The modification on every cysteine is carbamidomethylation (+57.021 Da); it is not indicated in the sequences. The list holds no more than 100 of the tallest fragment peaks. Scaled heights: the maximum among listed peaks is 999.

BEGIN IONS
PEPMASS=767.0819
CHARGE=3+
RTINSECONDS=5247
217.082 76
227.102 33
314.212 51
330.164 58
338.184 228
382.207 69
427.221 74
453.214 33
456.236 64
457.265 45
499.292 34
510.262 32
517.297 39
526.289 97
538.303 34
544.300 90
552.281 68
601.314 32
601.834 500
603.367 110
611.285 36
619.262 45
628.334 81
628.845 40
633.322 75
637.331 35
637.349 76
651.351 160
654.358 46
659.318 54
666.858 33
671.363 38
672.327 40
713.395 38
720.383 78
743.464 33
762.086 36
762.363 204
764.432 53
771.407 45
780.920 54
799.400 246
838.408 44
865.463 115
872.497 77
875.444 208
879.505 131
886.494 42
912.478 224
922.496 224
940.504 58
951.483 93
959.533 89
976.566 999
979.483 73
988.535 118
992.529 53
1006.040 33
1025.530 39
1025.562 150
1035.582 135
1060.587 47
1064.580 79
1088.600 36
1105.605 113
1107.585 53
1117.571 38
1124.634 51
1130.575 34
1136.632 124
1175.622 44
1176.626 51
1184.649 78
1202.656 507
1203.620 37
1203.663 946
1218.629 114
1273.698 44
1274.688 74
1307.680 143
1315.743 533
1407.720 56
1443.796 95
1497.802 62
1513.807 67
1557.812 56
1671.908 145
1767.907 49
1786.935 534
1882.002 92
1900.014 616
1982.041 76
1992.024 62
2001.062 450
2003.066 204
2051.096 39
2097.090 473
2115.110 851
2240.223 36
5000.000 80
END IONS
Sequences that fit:
- AINTLDLDGLHTLGTIVVDYR (confident, 99%)
Mods: none
Formula: C102H167N27O33
Precursor error: +0.8 ppm
Explained intensity: 37%
Residues whose order the peaks leave open: A1-I2, L7-D8, G9-L10, G14-T15, Y20-R21
Fragment ions: {"330.164": "TLD internal", "338.184": "y2", "382.207": "b4-H2O", "453.214": "y3", "552.281": "y4", "628.334": "b6", "628.845": "y11-NH3^2", "637.349": "y11^2", "651.351": "y5", "713.395": "y13-H2O^2", "764.432": "y6", "771.407": "y14-NH3^2", "922.496": "y8", "992.529": "y18-NH3^2", "1035.582": "y9", "1105.605": "y20-H2O^2", "1136.632": "y10", "1273.698": "y11", "1443.796": "y13", "1671.908": "y15", "1786.935": "y16", "1882.002": "y17-H2O", "1900.014": "y17", "2001.062": "y18", "2097.090": "y19-H2O", "2115.110": "y19"}

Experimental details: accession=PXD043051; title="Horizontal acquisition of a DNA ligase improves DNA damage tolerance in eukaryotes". The origin of the sample is Adineta vaga. Experimental condition: material: whole animal soluble protein extract. Digest: trypsin. MS/MS acquired on timsTOF Pro.